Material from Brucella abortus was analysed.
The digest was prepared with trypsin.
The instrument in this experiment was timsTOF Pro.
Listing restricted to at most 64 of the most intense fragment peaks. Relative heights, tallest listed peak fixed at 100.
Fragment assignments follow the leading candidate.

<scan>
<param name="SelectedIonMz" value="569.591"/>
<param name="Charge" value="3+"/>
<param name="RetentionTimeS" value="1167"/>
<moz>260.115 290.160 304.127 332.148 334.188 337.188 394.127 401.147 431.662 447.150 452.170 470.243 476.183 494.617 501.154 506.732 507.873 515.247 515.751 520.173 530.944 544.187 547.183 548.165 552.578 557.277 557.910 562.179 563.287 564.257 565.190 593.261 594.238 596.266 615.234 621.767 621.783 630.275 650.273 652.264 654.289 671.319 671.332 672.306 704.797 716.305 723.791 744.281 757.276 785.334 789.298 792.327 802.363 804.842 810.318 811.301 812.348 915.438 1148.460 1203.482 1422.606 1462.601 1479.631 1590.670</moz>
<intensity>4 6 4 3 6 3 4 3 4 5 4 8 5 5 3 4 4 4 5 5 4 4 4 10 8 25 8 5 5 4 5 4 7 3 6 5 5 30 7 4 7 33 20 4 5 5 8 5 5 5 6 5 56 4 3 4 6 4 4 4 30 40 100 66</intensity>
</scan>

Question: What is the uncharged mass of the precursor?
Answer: Applying (m/z − 1.00728) × 3 yields 1705.751 Da.

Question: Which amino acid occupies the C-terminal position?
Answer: Arginine, symbol R.

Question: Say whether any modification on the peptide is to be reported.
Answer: None.

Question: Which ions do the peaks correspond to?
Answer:
470.243,y4
557.277,y5 +S
671.319,y6 +N
802.363,y7 +M
915.438,y8 +L
515.247,y9^2+ +N
630.275,y11^2+ +DD
1422.606,y12 +Y
1479.631,y13 +G
792.327,b7
716.305,b13^2+
654.289,y6-NH3
785.334,y7-NH3
506.732,y9-NH3^2+
564.257,y10-NH3^2+
621.767,y11-NH3^2+
1462.601,y13-NH3
1590.670,y14-NH3
394.127,int(YDD)
515.751,y9^2+ 13C

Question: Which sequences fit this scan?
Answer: VQGYDDNLMNSHGTR (99%)

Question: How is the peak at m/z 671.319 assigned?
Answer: Identity of m/z 671.319: y6 - the last 6 residues (NSHGTR), charge 1+.

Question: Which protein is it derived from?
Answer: Oligopeptide ABC transporter, periplasmic oligopeptide-binding protein (BruAb2_0685, Q577U2), residues 505 to 519.